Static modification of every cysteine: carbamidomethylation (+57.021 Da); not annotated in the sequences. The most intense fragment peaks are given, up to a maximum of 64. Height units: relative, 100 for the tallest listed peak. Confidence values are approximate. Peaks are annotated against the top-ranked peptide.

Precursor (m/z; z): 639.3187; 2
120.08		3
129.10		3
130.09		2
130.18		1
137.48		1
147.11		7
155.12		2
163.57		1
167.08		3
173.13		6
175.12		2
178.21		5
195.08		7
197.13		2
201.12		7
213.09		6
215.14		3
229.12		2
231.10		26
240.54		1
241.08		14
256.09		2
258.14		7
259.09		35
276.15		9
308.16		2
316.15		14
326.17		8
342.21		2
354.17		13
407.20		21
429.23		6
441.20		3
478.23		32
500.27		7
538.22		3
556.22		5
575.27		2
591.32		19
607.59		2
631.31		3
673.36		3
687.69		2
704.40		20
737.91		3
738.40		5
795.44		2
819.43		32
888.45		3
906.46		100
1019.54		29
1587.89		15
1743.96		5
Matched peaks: [(147.11, "y1"), (276.15, "y2"), (407.20, "y3"), (478.23, "y4"), (591.32, "y5"), (704.40, "y6"), (819.43, "y7"), (906.46, "y8"), (1019.54, "y9"), (259.09, "b2"), (129.10, "y1-18"), (130.09, "y1-17"), (258.14, "y2-18"), (888.45, "y8-18"), (241.08, "b2-18"), (354.17, "b3-18"), (441.20, "b4-18"), (556.22, "b5-18"), (231.10, "a2"), (173.13, "internal-IS-28"), (201.12, "internal-IS"), (316.15, "internal-ISD"), (429.23, "internal-ISDL")]
Hits:
#1 EEISDLLAMEK	secure, 99%
Chemical formula: C54H92N12O21S; Backbone bonds with an ion: 9 of 10; Protein match: Delta-1-pyrroline-5-carboxylate synthase-like (LOC113505779, A0A7E5WU82); Species: Trichoplusia ni; Observed mass: 1276.623 Da; Order not shown by the fragments: none

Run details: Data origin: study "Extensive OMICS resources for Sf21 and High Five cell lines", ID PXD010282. Species in the dataset: Spodoptera frugiperda and Trichoplusia ni. The sample: strain: High Five; material: cells; extract: tryptic peptides, high pH reversed-phase prefractionated; method: MaxQuant Andromeda peak list, HCD FTMS. The sample was digested using trypsin. Fragment peaks have been charge-reduced to 1+ wherever their charge could be determined.